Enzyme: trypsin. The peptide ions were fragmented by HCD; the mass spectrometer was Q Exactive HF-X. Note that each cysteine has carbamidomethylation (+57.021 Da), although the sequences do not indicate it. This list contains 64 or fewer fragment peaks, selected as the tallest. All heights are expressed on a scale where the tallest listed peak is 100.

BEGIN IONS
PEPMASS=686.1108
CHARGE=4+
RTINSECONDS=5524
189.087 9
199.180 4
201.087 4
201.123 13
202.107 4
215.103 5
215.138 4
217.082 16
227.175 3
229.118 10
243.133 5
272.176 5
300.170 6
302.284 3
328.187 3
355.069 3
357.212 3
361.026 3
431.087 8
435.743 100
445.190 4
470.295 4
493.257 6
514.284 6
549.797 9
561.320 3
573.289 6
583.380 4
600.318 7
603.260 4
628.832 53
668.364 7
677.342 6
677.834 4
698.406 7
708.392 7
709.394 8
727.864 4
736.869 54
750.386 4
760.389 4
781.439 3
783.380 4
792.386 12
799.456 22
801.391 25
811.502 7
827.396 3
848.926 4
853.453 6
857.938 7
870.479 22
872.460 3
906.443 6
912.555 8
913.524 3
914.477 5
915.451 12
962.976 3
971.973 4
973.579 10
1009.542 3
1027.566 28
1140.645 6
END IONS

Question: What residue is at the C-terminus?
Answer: The residue is arginine (R).

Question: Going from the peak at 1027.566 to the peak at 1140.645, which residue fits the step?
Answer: Difference 113.079, in line with leucine or isoleucine (L/I) (residue mass 113.084).

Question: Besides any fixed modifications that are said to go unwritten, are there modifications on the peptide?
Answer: None to report.

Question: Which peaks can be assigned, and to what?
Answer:
* 870.479 = y7
* 435.743 = y7^2
* 493.257 = y8^2
* 549.797 = y9^2
* 600.318 = y10^2
* 628.832 = y11^2
* 736.869 = y13^2
* 801.391 = y14^2
* 857.938 = y15^2
* 915.451 = y16^2
* 217.082 = b2
* 445.190 = b4
* 573.289 = b5
* 799.456 = b7
* 1027.566 = b9
* 514.284 = b9^2
* 1140.645 = b10
* 853.453 = y7-NH3
* 677.342 = y12-H2O^2
* 677.834 = y12-NH3^2
* 727.864 = y13-H2O^2
* 792.386 = y14-H2O^2
* 848.926 = y15-H2O^2
* 906.443 = y16-H2O^2
* 962.976 = y17-H2O^2
* 668.364 = b6-H2O
* 781.439 = b7-H2O
* 1009.542 = b9-H2O
* 189.087 = a2
* 914.477 = precursor^3
* 199.180 = internal LI-CO
* 201.087 = internal EA
* 201.123 = internal DL-CO
* 215.138 = internal TL
* 227.175 = internal LI
* 229.118 = internal DL
* 243.133 = internal LE
* 357.212 = internal LDK
* 470.295 = internal LDKL

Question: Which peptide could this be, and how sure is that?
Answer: TDLDKLIIDLETDGTLDPEEAIRR (confident, 99%)

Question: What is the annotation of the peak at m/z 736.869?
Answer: You are looking at y13^2 at m/z 736.869, which corresponds to the last 13 residues (TDGTLDPEEAIRR), charge 2+.

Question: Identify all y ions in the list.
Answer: y7, y8, y9, y10, y11, y13, y14, y15 and y16.

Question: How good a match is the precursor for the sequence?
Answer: From the calculated m/z, 686.1105, an error of +0.4 ppm follows.